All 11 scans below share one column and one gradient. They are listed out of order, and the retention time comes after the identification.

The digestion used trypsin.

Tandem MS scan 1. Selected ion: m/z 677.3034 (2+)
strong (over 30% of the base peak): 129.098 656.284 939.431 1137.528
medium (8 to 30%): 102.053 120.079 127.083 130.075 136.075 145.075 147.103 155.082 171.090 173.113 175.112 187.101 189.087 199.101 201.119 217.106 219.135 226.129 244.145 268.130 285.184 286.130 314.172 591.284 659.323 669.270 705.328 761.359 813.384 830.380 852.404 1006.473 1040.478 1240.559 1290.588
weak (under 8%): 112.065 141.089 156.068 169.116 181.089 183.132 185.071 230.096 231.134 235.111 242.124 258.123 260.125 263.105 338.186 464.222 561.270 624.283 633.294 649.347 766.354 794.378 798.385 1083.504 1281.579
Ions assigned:
mz,ion
591.284,y5
705.328,y6 +N
852.404,y7 +F
939.431,y8 +S
1040.478,y9 +T
1137.528,y10 +P
189.087,a2
120.079,immonium F
Leading candidate: DTPTSFNSQSNR (confidence 0.99)
Recorded at 6.5 min

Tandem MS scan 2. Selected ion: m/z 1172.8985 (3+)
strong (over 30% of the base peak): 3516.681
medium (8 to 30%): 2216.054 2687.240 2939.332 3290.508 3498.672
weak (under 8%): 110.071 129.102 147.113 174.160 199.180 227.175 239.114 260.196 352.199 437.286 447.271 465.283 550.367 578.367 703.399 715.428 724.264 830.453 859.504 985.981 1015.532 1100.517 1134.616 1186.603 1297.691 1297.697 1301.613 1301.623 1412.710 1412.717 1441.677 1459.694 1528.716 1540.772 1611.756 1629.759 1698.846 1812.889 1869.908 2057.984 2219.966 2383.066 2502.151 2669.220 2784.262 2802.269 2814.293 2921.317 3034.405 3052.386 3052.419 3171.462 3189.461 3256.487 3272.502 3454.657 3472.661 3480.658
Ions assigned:
mz,ion
147.113,y1 +K
260.196,y2 +L
703.399,y7
352.199,y7^2
859.504,y8 +R
1134.616,y10 +FQ
1297.691,y11 +Y
1412.717,y12 +D
1540.772,y13 +Q
1698.846,y15 +GT
1812.889,y17 +GG
1869.908,y18 +G
985.981,y19^2 +T
2057.984,y20 +S
2216.054,y22 +GT
2502.151,y25 +GND
2687.240,y27 +GQ
2802.269,y28 +D
2939.332,y29 +H
3052.386,y30 +I
3189.461,y31 +H
3290.508,y32 +T
227.175,b2 +LI
465.283,b4 +TH
578.367,b5 +I
715.428,b6 +H
830.453,b7 +D
1015.532,b9 +GQ
1186.603,b11 +GN
1301.623,b12 +D
1459.694,b14 +GT
2219.966,b23
2383.066,b24 +Y
2814.293,b27 +FQR
129.102,y1-H2O
2669.220,y27-H2O
2784.262,y28-H2O
2921.317,y29-H2O
3034.405,y30-H2O
3171.462,y31-H2O
3272.502,y32-H2O
447.271,b4-H2O
1441.677,b14-H2O
1528.716,b15-H2O
1629.759,b16-H2O
199.180,a2
437.286,a4
3516.681,precursor
239.114,internal TH
110.071,immonium H
Leading candidate: LITHIHDGQGNDGTSTGGGGTQDYFQRPTSGTLK (confidence 0.99)
Recorded at 15.4 min

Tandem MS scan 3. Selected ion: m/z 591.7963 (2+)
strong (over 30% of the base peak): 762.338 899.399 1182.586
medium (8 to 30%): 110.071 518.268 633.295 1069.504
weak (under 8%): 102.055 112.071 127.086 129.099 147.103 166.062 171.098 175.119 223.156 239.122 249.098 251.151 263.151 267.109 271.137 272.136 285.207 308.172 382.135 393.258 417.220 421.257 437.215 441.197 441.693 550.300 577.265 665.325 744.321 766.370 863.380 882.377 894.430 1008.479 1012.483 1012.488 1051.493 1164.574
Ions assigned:
mz,ion
175.119,y1 +R
417.220,y3 +QN
518.268,y4 +T
633.295,y5 +D
762.338,y6 +E
899.399,y7 +H
1012.483,y8 +I
1069.504,y9 +G
421.257,b4
550.300,b5 +E
665.325,b6 +D
766.370,b7 +T
894.430,b8 +Q
1008.479,b9 +N
272.136,y2-NH3
744.321,y6-H2O
882.377,y7-NH3
441.197,y7-H2O^2
441.693,y7-NH3^2
1051.493,y9-H2O
393.258,a4
1182.586,precursor
223.156,internal IH-CO
249.098,internal HE-H2O
251.151,internal IH
267.109,internal HE
308.172,internal GIH
382.135,internal HED
437.215,internal GIHE
102.055,immonium E
110.071,immonium H
Leading candidate: LGIHEDTQNR (confidence 0.99)
Recorded at 5.5 min

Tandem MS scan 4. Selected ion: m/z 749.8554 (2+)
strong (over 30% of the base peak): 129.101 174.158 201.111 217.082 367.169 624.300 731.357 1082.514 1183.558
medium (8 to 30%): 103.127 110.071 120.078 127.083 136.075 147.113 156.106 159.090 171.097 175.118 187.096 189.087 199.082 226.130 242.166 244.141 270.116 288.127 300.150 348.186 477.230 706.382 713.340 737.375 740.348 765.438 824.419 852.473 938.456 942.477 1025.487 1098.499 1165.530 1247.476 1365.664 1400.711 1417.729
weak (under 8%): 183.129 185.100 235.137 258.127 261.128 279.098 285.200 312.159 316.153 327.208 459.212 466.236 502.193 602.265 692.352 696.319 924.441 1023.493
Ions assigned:
mz,ion
147.113,y1 +K
348.186,y3 +NS
477.230,y4 +E
624.300,y5 +F
737.375,y6 +I
824.419,y7 +S
938.456,y8 +N
1025.487,y9 +S
1082.514,y10 +G
1183.558,y11 +T
217.082,b2 +SE
316.153,b3 +V
129.101,y1-H2O
459.212,y4-H2O
1165.530,y11-H2O
189.087,a2
Leading candidate: SEVTGSNSIFENSK (confidence 0.99)
Recorded at 16.9 min

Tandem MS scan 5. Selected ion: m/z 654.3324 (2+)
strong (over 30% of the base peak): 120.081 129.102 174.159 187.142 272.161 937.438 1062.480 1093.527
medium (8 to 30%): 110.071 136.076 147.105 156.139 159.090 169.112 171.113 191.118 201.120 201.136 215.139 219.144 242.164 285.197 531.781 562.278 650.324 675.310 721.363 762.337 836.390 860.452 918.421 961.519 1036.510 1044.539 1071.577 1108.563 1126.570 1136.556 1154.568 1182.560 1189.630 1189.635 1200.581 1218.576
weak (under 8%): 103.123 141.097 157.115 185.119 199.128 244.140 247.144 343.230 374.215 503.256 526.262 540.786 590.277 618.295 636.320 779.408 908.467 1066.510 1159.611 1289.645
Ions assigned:
mz,ion
374.215,y3 +QAR
503.256,y4 +E
650.324,y5 +F
721.363,y6 +A
836.390,y7 +D
937.438,y8 +T
1036.510,y9 +V
1093.527,y10 +G
215.139,b2 +TL
272.161,b3 +G
187.142,a2
120.081,immonium F
Leading candidate: TLGVTDAFEQAR (confidence 0.99)
Recorded at 31.1 min

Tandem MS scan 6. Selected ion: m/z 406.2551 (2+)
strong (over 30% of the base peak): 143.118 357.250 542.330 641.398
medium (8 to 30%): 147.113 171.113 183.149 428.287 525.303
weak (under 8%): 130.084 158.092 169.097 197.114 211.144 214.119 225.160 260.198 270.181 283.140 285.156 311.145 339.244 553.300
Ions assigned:
mz,ion
147.113,y1 +K
260.198,y2 +I
357.250,y3 +P
428.287,y4 +A
542.330,y5 +N
641.398,y6 +V
171.113,b2 +GL
270.181,b3 +V
130.084,y1-NH3
525.303,y5-NH3
143.118,a2
169.097,internal AP
183.149,internal PI-CO
211.144,internal PI
214.119,internal VN
283.140,internal NAP
285.156,internal VNA
Leading candidate: GLVNAPIK (confidence 0.99)
Recorded at 14.4 min

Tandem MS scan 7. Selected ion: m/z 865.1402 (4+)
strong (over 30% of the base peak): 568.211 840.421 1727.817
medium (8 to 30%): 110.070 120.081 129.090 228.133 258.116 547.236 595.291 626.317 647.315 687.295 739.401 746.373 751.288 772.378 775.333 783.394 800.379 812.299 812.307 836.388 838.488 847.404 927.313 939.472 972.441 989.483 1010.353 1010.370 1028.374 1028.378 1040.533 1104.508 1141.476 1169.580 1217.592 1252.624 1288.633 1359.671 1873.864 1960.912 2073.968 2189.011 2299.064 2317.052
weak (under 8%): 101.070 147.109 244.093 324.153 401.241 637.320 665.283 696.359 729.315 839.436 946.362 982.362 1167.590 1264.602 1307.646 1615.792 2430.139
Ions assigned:
mz,ion
647.315,y5
746.373,y6 +V
989.483,y8 +GW
1104.508,y9 +D
1217.592,y10 +L
1288.633,y11 +A
1359.671,y12 +A
1873.864,y16
1960.912,y17 +S
2073.968,y18 +L
2189.011,y19 +D
2317.052,y20 +Q
2430.139,y21 +L
568.211,b4
812.307,b6 +PM(ox)
927.313,b7 +D
1028.378,b8 +T
1141.476,b9 +L
972.441,y8-NH3
800.379,y14-NH3^2
1727.817,y15-NH3
2299.064,y20-H2O
1010.370,b8-H2O
244.093,internal QD
101.070,immonium Q
110.070,immonium H
120.081,immonium F
Leading candidate: HWDEPM(ox)DTLQDLSEQEQAALDGWVSHFEK (confidence 0.99)
Recorded at 77.8 min

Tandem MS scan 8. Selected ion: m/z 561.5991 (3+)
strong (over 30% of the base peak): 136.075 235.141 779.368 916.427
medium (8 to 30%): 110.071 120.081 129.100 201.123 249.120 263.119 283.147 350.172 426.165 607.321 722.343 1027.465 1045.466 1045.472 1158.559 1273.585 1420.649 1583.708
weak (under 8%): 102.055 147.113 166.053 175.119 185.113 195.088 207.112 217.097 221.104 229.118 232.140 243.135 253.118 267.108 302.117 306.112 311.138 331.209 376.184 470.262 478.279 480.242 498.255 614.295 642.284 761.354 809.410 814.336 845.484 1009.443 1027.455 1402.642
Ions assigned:
mz,ion
175.119,y1 +R
232.140,y2 +G
331.209,y3 +V
478.279,y4 +F
607.321,y5 +E
722.343,y6 +D
779.368,y7 +G
916.427,y8 +H
1045.472,y9 +E
1158.559,y10 +I
1273.585,y11 +D
1420.649,y12 +F
1583.708,y13 +Y
761.354,y7-H2O
1027.455,y9-H2O
1402.642,y12-H2O
235.141,a2
195.088,internal HG
201.123,internal DI-CO
229.118,internal DI
243.135,internal IE
267.108,internal EH
311.138,internal YF
376.184,internal FDI
426.165,internal YFD
102.055,immonium E
110.071,immonium H
120.081,immonium F
136.075,immonium Y
Leading candidate: VYFDIEHGDEFVGR (confidence 0.99)
Recorded at 40.4 min

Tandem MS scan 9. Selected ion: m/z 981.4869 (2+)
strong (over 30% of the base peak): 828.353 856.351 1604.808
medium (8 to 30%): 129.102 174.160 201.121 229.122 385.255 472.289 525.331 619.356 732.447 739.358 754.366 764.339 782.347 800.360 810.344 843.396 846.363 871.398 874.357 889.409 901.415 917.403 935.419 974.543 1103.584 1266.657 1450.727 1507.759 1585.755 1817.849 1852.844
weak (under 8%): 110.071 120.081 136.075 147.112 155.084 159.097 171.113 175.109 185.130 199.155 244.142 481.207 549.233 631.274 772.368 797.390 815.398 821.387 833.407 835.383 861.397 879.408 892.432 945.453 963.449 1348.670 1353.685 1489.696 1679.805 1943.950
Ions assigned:
mz,ion
385.255,y3 +PLR
472.289,y4 +S
619.356,y5 +F
732.447,y6 +L
974.543,y8 +NQ
1103.584,y9 +E
1266.657,y10 +Y
1353.685,y11 +S
1450.727,y12 +P
1507.759,y13 +G
1604.808,y14 +P
229.122,b2 +DI
201.121,a2
631.274,internal PGPSYE
120.081,immonium F
136.075,immonium Y
Leading candidate: DIEPGPSYENQLFSPLR (confidence 0.99)
Recorded at 55.2 min

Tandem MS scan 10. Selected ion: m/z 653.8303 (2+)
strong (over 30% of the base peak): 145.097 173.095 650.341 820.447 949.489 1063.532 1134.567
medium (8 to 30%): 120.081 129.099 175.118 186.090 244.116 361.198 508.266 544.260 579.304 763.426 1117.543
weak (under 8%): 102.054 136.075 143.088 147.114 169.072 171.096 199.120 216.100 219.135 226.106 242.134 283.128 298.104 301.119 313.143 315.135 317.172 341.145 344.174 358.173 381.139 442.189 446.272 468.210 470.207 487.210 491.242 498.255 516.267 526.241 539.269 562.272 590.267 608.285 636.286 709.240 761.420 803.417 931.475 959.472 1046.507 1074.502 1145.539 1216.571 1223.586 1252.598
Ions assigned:
mz,ion
175.118,y1 +R
361.198,y2 +W
508.266,y3 +F
579.304,y4 +A
650.341,y5 +A
763.426,y6 +I
820.447,y7 +G
949.489,y8 +E
1063.532,y9 +N
1134.567,y10 +A
358.173,b4
487.210,b5 +E
344.174,y2-NH3
491.242,y3-NH3
562.272,y4-NH3
803.417,y7-NH3
931.475,y8-H2O
1046.507,y9-NH3
1117.543,y10-NH3
341.145,b4-NH3
145.097,a2
102.054,immonium E
120.081,immonium F
Leading candidate: TAANEGIAAFWR (confidence 0.99)
Recorded at 47.5 min

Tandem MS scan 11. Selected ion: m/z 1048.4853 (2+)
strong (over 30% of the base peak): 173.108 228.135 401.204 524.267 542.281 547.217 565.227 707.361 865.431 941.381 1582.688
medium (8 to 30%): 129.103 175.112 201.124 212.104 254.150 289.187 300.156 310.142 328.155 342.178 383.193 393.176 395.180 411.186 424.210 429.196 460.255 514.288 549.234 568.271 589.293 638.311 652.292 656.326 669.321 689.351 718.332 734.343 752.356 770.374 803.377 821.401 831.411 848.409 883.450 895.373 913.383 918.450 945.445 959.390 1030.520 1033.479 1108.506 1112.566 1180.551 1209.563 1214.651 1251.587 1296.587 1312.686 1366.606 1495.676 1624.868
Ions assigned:
mz,ion
460.255,y4
589.293,y5 +E
718.332,y6 +E
831.411,y7 +L
918.450,y8 +S
1033.479,y9 +D
1180.551,y10 +F
1251.587,y11 +A
1366.606,y12 +D
1495.676,y13 +E
1582.688,y14 +S
401.204,b4
514.288,b5 +L
129.103,y1-H2O
201.124,y2-NH3
383.193,b4-H2O
300.156,internal ALD
Leading candidate: TALDLSEDAFDSLEENQAK (confidence 0.99)
Recorded at 54.3 min